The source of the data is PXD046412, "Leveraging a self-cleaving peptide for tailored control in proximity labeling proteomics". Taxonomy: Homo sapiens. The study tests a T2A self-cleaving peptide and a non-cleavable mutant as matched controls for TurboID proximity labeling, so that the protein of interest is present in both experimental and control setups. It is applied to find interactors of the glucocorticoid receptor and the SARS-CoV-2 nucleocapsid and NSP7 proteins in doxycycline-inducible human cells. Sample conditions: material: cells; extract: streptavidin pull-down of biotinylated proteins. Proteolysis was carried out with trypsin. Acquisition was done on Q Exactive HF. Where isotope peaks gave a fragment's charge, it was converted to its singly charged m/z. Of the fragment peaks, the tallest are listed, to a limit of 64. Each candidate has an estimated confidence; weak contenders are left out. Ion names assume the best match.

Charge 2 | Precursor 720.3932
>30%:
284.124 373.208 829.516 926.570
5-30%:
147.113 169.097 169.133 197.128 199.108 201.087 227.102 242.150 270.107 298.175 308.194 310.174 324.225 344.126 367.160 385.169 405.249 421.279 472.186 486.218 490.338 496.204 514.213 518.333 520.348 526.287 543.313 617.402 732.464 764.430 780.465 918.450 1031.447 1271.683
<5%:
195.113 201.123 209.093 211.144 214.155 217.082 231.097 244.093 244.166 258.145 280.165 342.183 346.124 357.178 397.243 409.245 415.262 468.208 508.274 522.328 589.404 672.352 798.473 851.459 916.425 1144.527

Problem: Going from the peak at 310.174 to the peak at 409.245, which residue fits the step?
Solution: The gap equals 99.071 and corresponds to valine (V), which has a residue mass of 99.068.

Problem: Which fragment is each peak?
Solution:
m/z 147.113: y1
m/z 310.174: y2
m/z 409.245: y3
m/z 522.328: y4
m/z 732.464: y6
m/z 829.516: y7
m/z 415.262: y7²⁺
m/z 926.570: y8
m/z 1271.683: y11
m/z 169.097: b2
m/z 284.124: b3
m/z 385.169: b4
m/z 514.213: b5
m/z 918.450: b9
m/z 367.160: b4-H2O
m/z 496.204: b5-H2O
m/z 357.178: a4
m/z 486.218: a5
m/z 195.113: internal PP
m/z 199.108: internal EP-CO
m/z 209.093: internal EP-H2O
m/z 211.144: internal PL
m/z 217.082: internal DT
m/z 227.102: internal EP
m/z 231.097: internal TE
m/z 308.194: internal PPL
m/z 324.225: internal PLL
m/z 346.124: internal DTE
m/z 405.249: internal PPPL
m/z 421.279: internal PPLL
m/z 518.333: internal PPPLL
m/z 520.348: internal PPLLV
m/z 617.402: internal PPPLLV

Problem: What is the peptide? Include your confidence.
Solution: PADTEPPPLLVYK
Probability correct: 99%
Other candidates: none found

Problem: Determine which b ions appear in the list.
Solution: b2, b3, b4, b5 and b9.

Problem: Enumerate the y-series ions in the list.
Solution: y1, y2, y3, y4, y6, y7, y8 and y11.